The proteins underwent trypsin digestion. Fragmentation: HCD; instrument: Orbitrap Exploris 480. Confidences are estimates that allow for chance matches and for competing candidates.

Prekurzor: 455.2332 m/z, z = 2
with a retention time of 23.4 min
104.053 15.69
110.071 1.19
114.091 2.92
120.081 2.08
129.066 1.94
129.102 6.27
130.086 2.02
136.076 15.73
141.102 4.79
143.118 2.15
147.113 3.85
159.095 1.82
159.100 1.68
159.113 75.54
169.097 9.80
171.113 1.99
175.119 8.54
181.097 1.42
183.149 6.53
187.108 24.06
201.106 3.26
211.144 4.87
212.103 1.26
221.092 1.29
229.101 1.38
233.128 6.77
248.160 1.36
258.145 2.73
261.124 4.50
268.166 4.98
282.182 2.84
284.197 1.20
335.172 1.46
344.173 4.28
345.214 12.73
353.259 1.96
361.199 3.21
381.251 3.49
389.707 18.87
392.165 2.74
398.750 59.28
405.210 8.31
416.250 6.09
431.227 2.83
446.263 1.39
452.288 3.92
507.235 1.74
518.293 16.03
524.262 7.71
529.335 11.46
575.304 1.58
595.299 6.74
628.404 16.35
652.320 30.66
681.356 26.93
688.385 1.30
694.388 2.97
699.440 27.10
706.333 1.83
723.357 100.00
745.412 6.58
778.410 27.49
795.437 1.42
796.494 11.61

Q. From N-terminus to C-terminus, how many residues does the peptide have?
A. A total of 8 residues.

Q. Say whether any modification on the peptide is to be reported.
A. No modification to report.

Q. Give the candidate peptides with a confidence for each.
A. SVAGAYWR, high

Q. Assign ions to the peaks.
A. internal-AG = 129.066; immonium Y = 136.076; internal-VA-CO = 143.118; a2 = 159.113; b2-H2O = 169.097; internal-VA = 171.113; y1 = 175.119; b2 = 187.108; b3 = 258.145; y2-NH3 = 344.173; y2 = 361.199; y3-NH3 = 507.235; y3 = 524.262; y4 = 595.299; y5 = 652.320; y6-NH3 = 706.333; y6 = 723.357

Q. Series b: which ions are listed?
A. b2 and b3.